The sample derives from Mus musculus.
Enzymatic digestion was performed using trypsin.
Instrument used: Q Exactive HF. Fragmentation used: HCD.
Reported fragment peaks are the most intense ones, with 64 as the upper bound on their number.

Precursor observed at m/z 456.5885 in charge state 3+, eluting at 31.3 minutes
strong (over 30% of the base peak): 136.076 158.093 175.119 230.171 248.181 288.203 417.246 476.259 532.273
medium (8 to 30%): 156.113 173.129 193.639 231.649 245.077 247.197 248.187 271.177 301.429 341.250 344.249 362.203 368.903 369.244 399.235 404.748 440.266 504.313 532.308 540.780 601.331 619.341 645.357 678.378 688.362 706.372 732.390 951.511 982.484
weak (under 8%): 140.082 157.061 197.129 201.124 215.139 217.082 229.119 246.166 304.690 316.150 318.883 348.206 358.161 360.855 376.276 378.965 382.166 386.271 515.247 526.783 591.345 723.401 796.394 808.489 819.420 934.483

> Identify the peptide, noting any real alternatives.
1. (tmt)-RYSSLDELR - firm, 99%

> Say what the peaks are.
175.119 -> y(1); 288.203 -> y(2); 532.273 -> y(4); 417.246 -> y(3); 158.093 -> y(1)-NH3; 136.076 -> immonium Y; 476.259 -> b(6)²⁺; 230.171 -> tag ion; 706.372 -> b(4)-NH3; 532.308 -> b(2)-NH3; 619.341 -> b(3)-NH3; 271.177 -> y(2)-NH3; 245.077 -> internal DE; 645.357 -> y(5); 951.511 -> b(6); 193.639 -> b(1)²⁺; 399.235 -> y(3)-H2O; 732.390 -> y(6); 982.484 -> y(8); 540.780 -> b(7)²⁺; 362.203 -> b(4)²⁺; 173.129 -> internal SL-CO; 934.483 -> b(6)-NH3; 229.119 -> internal LD; 386.271 -> b(1); 217.082 -> internal DE-CO; 201.124 -> internal SL; 316.150 -> internal SLD; 515.247 -> y(4)-NH3; 358.161 -> internal LDE; 723.401 -> b(4); 819.420 -> y(7)

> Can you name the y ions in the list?
y1, y2, y3, y4, y5, y6, y7 and y8.